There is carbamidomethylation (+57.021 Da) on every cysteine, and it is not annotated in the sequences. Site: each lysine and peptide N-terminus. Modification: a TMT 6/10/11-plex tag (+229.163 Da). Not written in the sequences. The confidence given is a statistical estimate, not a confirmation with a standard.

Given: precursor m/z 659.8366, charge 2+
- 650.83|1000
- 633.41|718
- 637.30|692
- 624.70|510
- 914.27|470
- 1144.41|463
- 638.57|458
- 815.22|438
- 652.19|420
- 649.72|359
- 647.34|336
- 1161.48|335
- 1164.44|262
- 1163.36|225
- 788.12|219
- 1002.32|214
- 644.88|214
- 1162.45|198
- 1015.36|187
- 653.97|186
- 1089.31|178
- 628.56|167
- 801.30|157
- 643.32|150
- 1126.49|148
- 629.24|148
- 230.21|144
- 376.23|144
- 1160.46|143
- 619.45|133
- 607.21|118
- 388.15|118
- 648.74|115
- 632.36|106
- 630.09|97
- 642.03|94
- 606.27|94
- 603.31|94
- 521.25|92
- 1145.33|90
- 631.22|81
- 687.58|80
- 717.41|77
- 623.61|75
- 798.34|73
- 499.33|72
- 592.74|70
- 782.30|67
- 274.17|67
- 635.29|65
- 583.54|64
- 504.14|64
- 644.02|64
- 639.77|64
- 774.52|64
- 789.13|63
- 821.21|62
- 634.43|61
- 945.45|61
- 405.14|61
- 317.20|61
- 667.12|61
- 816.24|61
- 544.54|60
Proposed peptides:
  SGFMYVTER	very high
Modified residues: only the fixed ones; Elemental formula: C56[13C]4H92N13[15N]O17S; Source protein: 480-kDa ankyrinG (Ank3, W6PPR4); Location: 2885-2893; Observed mass: 1317.659 Da
Annotated peaks: 317.20 is b1, 388.15 is y3-NH3, 405.14 is y3, 504.14 is y4, 521.25 is b3, 650.83 is precursor-H2O^2, 652.19 is b4, 667.12 is y5, 798.34 is y6, 815.22 is b5, 816.24 is b5 isotope, 914.27 is b6, 945.45 is y7, 1002.32 is y8, 1015.36 is b7, 1126.49 is b8-H2O, 1144.41 is b8, 1145.33 is b8 isotope

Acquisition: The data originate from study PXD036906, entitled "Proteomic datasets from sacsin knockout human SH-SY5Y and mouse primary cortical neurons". The sample is from Mus musculus. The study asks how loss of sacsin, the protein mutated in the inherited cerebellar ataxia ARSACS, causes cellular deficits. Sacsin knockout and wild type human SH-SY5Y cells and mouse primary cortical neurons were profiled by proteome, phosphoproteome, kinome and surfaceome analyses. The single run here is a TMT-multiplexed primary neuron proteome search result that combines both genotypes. Protease: trypsin. The technique used to fragment the peptides was CID. Expect fragment mass errors of up to 0.5 m/z.